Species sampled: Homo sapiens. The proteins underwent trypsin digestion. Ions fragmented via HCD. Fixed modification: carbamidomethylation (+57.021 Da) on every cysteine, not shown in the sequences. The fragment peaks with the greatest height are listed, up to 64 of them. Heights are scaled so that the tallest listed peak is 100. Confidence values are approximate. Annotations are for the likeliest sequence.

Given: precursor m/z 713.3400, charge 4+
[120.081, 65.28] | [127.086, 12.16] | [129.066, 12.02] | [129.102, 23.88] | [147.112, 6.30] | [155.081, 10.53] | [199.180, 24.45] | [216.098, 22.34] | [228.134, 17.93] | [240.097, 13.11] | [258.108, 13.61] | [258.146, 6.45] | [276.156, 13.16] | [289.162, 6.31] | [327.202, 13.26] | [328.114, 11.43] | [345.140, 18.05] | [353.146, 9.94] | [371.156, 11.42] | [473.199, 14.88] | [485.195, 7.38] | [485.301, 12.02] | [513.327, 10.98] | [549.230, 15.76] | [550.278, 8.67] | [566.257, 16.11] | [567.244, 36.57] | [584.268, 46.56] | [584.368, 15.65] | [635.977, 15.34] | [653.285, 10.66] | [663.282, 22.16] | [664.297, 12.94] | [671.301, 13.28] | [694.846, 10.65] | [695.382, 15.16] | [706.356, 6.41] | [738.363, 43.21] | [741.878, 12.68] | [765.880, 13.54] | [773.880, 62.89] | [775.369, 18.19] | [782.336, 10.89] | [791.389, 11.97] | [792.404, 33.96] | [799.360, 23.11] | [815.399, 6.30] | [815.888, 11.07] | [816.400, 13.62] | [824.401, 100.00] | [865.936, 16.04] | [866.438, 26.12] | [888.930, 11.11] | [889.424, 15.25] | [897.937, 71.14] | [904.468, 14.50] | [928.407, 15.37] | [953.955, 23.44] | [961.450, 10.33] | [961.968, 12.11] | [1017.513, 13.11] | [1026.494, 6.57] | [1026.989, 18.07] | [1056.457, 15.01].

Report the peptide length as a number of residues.
It contains 26 residues.

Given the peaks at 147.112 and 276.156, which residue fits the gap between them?
It works out to 129.044, which fits glutamate (E) (residue mass 129.043).

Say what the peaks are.
147.112,y1 +K
276.156,y2 +E
791.389,y7
904.468,y8 +L
694.846,y12++
738.363,y13++ +S
773.880,y14++ +A
824.401,y15++ +T
897.937,y16++ +F
961.968,y17++ +Q
1026.494,y18++ +E
155.081,b2 +GP
371.156,b4 +SE
485.195,b5 +N
584.268,b6 +V
671.301,b7 +S
799.360,b8 +Q
928.407,b9 +E
1056.457,b10 +Q
129.102,y1-H2O
258.146,y2-H2O
741.878,y14-CH4SO++
792.404,y15-CH4SO++
815.399,y15-H2O++
815.888,y15-NH3++
865.936,y16-CH4SO++
888.930,y16-H2O++
889.424,y16-NH3++
353.146,b4-H2O
566.257,b6-H2O
567.244,b6-NH3
653.285,b7-H2O
782.336,b8-NH3
127.086,a2
216.098,internal SQ
240.097,internal QE-H2O
258.108,internal QE
345.140,internal SQE
473.199,internal SQEQ
120.081,imm F
866.438,y16-CH4SO++ iso1

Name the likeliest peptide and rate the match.
GPSENVSQEQFTASM(ox)SHLLKGNSEEK 90%

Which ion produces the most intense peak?
m/z 824.401 = y15++; the last 15 residues (TASMSHLLKGNSEEK), charge 2+.